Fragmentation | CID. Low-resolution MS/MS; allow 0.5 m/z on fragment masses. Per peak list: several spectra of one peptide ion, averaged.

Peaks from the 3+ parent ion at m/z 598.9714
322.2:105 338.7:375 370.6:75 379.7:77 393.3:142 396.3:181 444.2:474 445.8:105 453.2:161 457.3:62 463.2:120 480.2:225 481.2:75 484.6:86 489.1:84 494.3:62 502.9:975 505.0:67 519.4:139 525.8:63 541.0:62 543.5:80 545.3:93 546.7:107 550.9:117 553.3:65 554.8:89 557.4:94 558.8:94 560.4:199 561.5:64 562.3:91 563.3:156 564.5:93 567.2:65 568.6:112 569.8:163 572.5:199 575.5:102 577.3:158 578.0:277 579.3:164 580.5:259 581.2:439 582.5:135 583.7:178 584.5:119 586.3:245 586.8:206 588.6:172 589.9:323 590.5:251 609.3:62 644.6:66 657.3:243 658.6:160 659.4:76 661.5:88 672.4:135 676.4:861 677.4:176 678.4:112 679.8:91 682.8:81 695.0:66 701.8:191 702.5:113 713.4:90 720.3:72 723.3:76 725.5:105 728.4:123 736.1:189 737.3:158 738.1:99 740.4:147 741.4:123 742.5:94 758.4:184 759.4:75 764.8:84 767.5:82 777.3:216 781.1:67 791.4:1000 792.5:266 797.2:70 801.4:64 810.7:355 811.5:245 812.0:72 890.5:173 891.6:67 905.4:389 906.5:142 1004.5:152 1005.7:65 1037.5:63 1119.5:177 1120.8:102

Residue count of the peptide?
It contains 15 residues.

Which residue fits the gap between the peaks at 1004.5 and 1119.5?
Observed difference: 115.0. Matching residue: aspartate (D). Residue mass: 115.0.

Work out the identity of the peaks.
322.2 y2 +FR, 393.3 y3 +A, 480.2 y4 +S, 579.3 y5 +V, 676.4 y6 +P, 338.7 y6++, 791.4 y7 +D, 396.3 y7++, 890.5 y8 +V, 445.8 y8++, 1037.5 y9 +F, 519.4 y9++, 569.8 y10++ +T, 657.3 b5, 758.4 b6 +T, 379.7 b6++, 905.4 b7 +F, 453.2 b7++, 1004.5 b8 +V, 502.9 b8++, 1119.5 b9 +D, 560.4 b9++, 658.6 b11++ +PV, 701.8 b12++ +S, 810.7 b14++ +AF, 463.2 y4-NH3, 562.3 y5-NH3, 444.2 b7-H2O++, 481.2 y4 isotope, 677.4 y6 isotope, 759.4 b6 isotope, 792.5 y7 isotope, 891.6 y8 isotope, 906.5 b7 isotope

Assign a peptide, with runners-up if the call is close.
HIC[Carbamidomethyl]FVTFVDPVSAFR
Confidence in the match: confident

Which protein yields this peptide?
Negative regulator of differentiation 1 (nrd1, Q09702), residues 358 to 372.

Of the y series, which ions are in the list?
y2, y3, y4, y5, y6, y7, y8, y9 and y10.